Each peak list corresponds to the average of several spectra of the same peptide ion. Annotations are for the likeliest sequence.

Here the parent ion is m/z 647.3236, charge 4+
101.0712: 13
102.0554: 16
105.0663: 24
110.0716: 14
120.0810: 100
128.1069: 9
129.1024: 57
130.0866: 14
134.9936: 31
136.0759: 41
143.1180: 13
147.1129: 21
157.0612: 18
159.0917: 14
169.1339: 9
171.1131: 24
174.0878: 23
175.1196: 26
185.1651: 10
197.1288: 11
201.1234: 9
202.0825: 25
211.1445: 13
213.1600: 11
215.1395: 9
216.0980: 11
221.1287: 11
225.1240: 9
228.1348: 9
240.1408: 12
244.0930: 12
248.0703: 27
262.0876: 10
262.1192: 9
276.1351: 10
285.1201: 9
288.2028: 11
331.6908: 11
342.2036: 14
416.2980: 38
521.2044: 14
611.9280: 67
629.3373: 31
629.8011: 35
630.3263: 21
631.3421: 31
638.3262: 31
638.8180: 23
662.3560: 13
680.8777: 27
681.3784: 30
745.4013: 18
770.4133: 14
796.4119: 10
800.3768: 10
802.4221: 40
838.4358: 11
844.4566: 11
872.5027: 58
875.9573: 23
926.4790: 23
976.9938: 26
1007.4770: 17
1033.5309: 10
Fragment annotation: 147.1129 y1 +K | 416.2980 y3 +LR | 662.3560 y5 +MD | 331.6908 y5++ | 872.5027 y7 +PI | 631.3421 y10++ +NM[Oxidation]K | 680.8777 y11++ +V | 745.4013 y12++ +E | 802.4221 y13++ +N | 875.9573 y14++ +F | 926.4790 y15++ +T | 976.9938 y16++ +T | 1033.5309 y17++ +L | 202.0825 b2 +NS | 521.2044 b5 +TAM[Oxidation] | 129.1024 y1-H2O | 130.0866 y1-NH3 | 770.4133 y13-CH4SO++ | 285.1201 b3-H2O | 174.0878 a2 | 102.0554 immonium E | 120.0810 immonium F | 681.3784 y11++ 13C
Proposed peptide: NSTAM[Oxidation]LTTFNEVNM[Oxidation]KPIMDLRK (0.99)
Molecular formula: C109H184N30O36S3
Matched intensity: 47%
Bond coverage: 13 of 21
Organism: Escherichia coli

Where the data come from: Organism of origin: Escherichia coli. Peptide fragmentation: HCD.